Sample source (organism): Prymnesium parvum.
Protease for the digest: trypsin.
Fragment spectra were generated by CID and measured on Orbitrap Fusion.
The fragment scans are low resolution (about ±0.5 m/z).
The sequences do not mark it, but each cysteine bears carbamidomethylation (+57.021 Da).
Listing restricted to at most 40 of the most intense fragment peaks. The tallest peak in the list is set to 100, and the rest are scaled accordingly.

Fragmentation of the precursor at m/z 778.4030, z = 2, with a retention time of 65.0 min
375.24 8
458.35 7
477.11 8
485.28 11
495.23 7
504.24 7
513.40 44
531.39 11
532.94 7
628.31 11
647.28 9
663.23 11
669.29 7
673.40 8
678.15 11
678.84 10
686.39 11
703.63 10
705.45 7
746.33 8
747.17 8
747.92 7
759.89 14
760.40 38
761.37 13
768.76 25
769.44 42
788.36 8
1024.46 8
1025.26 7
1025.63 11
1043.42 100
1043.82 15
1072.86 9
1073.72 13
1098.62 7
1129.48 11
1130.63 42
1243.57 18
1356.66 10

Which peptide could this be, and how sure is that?
ALQLSPSADAAEVQR
ID confidence: high

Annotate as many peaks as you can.
1043.42 (y10) | 513.40 (b5) | 769.44 (precursor-H2O(2+)) | 1130.63 (y11) | 1243.57 (y12) | 1025.63 (b11) | 686.39 (y13(2+)) | 531.39 (y4) | 485.28 (a5) | 673.40 (y6) | 788.36 (y7) | 495.23 (b5-H2O)

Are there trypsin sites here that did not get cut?
None were missed.

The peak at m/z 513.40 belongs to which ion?
At m/z 513.40 the ion is b5, which denotes the first 5 residues (ALQLS), charge 1+.